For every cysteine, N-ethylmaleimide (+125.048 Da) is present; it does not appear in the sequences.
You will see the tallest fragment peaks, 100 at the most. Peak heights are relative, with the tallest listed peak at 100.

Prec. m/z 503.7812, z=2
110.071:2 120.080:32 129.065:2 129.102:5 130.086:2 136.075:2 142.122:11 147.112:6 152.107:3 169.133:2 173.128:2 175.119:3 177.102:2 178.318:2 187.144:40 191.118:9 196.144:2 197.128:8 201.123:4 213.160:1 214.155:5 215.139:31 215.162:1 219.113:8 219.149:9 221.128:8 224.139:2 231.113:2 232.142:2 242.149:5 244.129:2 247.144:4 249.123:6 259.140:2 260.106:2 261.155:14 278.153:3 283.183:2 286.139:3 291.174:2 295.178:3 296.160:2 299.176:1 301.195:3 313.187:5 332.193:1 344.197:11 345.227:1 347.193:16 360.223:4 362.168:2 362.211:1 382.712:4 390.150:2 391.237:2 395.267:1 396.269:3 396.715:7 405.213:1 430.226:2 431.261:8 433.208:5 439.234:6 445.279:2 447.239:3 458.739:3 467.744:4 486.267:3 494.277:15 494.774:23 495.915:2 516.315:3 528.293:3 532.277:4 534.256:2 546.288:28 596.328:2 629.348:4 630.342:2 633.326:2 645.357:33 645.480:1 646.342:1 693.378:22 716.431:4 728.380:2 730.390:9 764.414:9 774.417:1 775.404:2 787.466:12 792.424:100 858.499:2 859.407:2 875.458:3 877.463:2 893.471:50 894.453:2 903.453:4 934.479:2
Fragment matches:
147.11: y1
261.16: y2
360.22: y3
431.26: y4
546.29: y5
645.36: y6
792.42: y7
396.72: y7(2+)
893.47: y8
447.24: y8(2+)
215.14: b2
362.21: b3
129.10: y1-H2O
130.09: y1-NH3
244.13: y2-NH3
774.42: y7-H2O
775.40: y7-NH3
875.46: y8-H2O
197.13: b2-H2O
344.20: b3-H2O
187.14: a2
494.77: prec-H2O(2+)
219.15: internal FV-CO
221.13: internal TF-CO
231.11: internal TF-H2O
247.14: internal FV
249.12: internal TF
286.14: internal VDA
362.17: internal FVD
433.21: internal FVDA
120.08: F immonium
Assignment: ITFVDAVNK 99%
Calculated mass: 1005.5495 Da | Mass error: -1.6 ppm | Matched intensity: 64% | Bond coverage: 8 of 8 | Neutral mass: 1005.548 Da | Order taken from the database: none

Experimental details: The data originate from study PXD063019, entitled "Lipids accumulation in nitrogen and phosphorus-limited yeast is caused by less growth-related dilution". The study's record names Yarrowia lipolytica and Rhodotorula toruloides. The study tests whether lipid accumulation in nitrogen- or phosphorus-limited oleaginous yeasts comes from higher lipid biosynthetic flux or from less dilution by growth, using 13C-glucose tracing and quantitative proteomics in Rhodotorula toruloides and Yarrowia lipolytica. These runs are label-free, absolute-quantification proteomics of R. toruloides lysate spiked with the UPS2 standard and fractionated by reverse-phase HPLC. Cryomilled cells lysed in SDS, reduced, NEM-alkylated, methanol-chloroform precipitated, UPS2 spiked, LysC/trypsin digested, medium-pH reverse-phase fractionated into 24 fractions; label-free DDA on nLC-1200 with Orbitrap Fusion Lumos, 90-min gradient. Sample details: strain: IFO0880; material: cells; method: label-free data-dependent acquisition, Orbitrap Fusion Lumos. The sample was digested using trypsin. Fragmentation = HCD.